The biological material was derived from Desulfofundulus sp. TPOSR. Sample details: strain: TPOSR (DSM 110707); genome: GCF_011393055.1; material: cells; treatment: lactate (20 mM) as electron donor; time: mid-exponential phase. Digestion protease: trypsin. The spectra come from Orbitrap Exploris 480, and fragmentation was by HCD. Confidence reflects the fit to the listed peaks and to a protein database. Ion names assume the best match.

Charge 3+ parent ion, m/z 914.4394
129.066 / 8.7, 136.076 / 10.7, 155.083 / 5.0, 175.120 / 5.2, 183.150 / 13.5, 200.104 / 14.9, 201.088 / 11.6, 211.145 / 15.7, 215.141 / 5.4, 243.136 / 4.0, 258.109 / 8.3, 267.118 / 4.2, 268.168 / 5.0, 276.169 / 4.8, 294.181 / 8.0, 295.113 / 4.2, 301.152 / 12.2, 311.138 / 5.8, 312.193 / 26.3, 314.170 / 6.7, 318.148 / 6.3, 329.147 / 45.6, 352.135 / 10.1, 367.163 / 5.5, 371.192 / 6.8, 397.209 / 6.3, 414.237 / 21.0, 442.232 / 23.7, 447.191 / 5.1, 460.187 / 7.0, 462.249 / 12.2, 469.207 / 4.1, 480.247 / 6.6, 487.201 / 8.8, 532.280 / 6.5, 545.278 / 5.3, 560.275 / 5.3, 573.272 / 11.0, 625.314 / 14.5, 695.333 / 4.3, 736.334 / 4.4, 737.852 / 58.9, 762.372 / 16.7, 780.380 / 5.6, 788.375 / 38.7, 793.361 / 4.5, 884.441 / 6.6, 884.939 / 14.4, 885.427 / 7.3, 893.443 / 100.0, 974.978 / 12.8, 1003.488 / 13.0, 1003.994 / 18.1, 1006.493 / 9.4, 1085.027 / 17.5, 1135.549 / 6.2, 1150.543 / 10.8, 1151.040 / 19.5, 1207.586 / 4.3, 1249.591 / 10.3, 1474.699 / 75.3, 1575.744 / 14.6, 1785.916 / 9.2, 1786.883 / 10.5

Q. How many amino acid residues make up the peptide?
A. A total of 23 residues.

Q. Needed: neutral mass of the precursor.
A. Subtract 1.00728 from the m/z and multiply the result by 3: 2740.296 Da.

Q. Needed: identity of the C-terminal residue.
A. Arginine [R].

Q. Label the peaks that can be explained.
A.
- y1 +R, 175.120
- y2 +T, 276.169
- y3 +W, 462.249
- y4 +Y, 625.314
- y5 +H, 762.372
- y7 +IM, 1006.493
- y8 +E, 1135.549
- y9 +N, 1249.591
- y11 +PQ, 1474.699
- y11++, 737.852
- y12 +T, 1575.744
- y12++, 788.375
- y14++ +PI, 893.443
- y15++ +Y, 974.978
- y16++ +G, 1003.488
- y17++ +Y, 1085.027
- y18++ +M, 1150.543
- b2 +AG, 129.066
- b3 +A, 200.104
- b4 +E, 329.147
- b5 +I, 442.232
- b6 +M, 573.272
- b7 +Y, 736.334
- b8 +G, 793.361
- y14-H2O++, 884.441
- y14-NH3++, 884.939
- b4-H2O, 311.138
- a4, 301.152
- a5, 414.237
- a6, 545.278
- int PI-CO, 183.150
- int AE, 201.088
- int PI, 211.145
- int IT, 215.141
- int EI, 243.136
- int GAE, 258.109
- int MY-CO, 267.118
- int PIT-H2O, 294.181
- int MY, 295.113
- int PIT, 312.193
- int AEI, 314.170
- int GYP, 318.148
- int MYG, 352.135
- int GAEI, 371.192
- int PQNE, 469.207
- imm Y, 136.076
- y16++ iso1, 1003.994
- y18++ iso1, 1151.040

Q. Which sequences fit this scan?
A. AGAEIMYGYPITPQNEIMHYWTR
How sure: near certain, 99%
Not ruled out: n/a

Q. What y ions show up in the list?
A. y1, y2, y3, y4, y5, y7, y8, y9, y11, y12, y14, y15, y16, y17 and y18.

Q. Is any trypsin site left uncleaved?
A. None.